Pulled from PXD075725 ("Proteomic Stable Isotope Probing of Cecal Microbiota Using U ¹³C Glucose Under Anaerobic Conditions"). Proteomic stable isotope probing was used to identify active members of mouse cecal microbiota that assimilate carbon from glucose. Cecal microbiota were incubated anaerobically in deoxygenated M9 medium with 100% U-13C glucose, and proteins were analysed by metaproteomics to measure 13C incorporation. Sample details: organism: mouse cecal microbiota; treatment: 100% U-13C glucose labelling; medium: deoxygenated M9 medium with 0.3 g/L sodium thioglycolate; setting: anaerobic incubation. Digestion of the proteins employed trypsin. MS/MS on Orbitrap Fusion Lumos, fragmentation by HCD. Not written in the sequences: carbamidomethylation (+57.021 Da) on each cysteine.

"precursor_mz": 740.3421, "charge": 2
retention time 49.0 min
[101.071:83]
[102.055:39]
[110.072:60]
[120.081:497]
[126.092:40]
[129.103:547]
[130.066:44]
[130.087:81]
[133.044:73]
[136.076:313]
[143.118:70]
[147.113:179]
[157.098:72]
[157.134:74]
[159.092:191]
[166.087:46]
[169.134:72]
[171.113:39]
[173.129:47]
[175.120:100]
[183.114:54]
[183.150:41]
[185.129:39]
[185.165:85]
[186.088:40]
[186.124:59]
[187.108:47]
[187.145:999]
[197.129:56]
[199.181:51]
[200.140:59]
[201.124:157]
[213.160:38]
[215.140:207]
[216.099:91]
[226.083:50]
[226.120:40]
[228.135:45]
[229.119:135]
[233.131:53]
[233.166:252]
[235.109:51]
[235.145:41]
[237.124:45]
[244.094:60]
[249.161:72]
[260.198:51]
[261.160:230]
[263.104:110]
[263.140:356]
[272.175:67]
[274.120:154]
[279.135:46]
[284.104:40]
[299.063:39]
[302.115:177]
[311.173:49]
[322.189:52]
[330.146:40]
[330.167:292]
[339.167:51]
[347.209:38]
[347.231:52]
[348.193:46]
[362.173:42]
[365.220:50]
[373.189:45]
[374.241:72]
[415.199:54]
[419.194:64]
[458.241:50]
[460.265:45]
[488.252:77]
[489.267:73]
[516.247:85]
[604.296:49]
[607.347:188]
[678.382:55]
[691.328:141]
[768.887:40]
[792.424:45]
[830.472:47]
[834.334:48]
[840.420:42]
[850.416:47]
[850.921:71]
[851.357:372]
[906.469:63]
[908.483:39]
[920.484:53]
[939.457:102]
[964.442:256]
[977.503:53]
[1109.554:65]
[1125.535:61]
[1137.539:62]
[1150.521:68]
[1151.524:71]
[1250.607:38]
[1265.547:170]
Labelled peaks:
  129.103 y1-H2O
  130.087 y1-NH3
  133.044 Imm-C(cam)
  147.113 y1
  159.092 Imm-W
  187.145 a2
  197.129 b2-H2O
  215.140 b2
  260.198 y2
  330.167 b3
  374.241 y3
  415.199 int IDW
  488.252 a4
  489.267 y4
  516.247 b4
  604.296 y5
  691.328 y6
  834.334 y7-NH3
  851.357 y7
  964.442 y8
  1150.521 y9
  1151.524 y9 13C
  1265.547 y10
Peptide: TIDWICSDDNLK
Posterior probability: 99%
Mods: only the fixed ones; Chemical formula: C63H98N16O23S; Monoisotopic mass: 1478.6711 Da; Intensity explained: 41%; Cleavages seen: 10 of 11; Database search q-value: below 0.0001; Neutral mass: 1478.670 Da; Order not fixed by the main ion series: T1-I2